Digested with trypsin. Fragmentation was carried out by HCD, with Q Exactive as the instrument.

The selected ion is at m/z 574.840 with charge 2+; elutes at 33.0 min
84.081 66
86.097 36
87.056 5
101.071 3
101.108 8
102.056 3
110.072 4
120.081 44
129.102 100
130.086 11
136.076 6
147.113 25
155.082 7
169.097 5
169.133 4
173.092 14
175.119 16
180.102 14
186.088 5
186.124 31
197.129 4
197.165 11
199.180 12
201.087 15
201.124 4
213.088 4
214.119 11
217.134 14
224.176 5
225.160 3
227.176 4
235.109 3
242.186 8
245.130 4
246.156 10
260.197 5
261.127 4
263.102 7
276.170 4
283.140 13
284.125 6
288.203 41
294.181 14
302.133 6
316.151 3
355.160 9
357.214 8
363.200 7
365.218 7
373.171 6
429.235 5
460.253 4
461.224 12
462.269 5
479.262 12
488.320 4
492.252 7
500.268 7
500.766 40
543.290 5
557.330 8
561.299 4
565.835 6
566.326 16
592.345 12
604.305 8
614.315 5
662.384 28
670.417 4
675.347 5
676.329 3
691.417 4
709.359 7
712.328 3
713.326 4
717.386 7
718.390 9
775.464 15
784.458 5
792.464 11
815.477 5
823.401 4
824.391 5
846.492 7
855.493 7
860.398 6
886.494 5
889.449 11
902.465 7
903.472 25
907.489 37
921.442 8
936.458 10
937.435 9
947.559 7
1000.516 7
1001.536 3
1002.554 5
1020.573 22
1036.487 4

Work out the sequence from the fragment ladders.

The precursor sits at m/z 574.840 with charge 2+, so the neutral mass is 1147.665 Da.

In the y series, reading runs from the C-terminus and begins at water plus a proton (19.018):
y1 147.113: +128.095 = K
y2 294.181: +147.068 = F
y3 365.218: +71.037 = A
y4 479.262: +114.044 = N
y5 592.345: +113.083 = L/I
y6 691.417: +99.072 = V
y7 792.464: +101.047 = T
y8 907.489: +115.025 = D
y9 1020.573: +113.084 = L/I
From: last y ion; to: whole peptide (MH+); difference: 128.10 = K

b ladder, read from the N-terminal end, beginning with a proton (1.007):
b2 242.186: +241.179 = perhaps K + L/I (order unknown)
b3 357.214: +115.028 = D
b5 557.330: +200.116 = perhaps L/I + S, or T + V (order unknown)
b6 670.417: +113.087 = L/I
b7 784.458: +114.041 = N
b8 855.493: +71.035 = A
b9 1002.554: +147.061 = F
End of the b ladder to MH+ - H2O: 128.11 = K

The matching peptide is KLDTVINAFK; 1147.660 Da is its calculated mass. Telling L from I takes more than these masses.

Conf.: 0.99
Peak identities: 147.113 (y1 +K), 294.181 (y2 +F), 365.218 (y3 +A), 479.262 (y4 +N), 592.345 (y5 +I), 691.417 (y6 +V), 792.464 (y7 +T), 907.489 (y8 +D), 1020.573 (y9 +L), 242.186 (b2 +KL), 357.214 (b3 +D), 557.330 (b5 +TV), 670.417 (b6 +I), 784.458 (b7 +N), 855.493 (b8 +A), 1002.554 (b9 +F), 129.102 (y1-H2O), 130.086 (y1-NH3), 276.170 (y2-H2O), 224.176 (b2-H2O), 225.160 (b2-NH3), 101.108 (a1), 565.835 (precursor-H2O^2), 566.326 (precursor-NH3^2), 316.151 (internal-DTV), 429.235 (internal-LDTV), 84.081 (imm K-NH3), 86.097 (imm L/I), 87.056 (imm N), 120.081 (imm F)
Further peaks fit a co-eluting peptide: AETAISLVSTR, 2+, precursor 574.32. Ions: 175.119 (y1), 201.087 (b2), 302.133 (b3), 363.200 (y3), 373.171 (b4), 462.269 (y4), 662.384 (y6), 775.464 (y7), 947.559 (y9)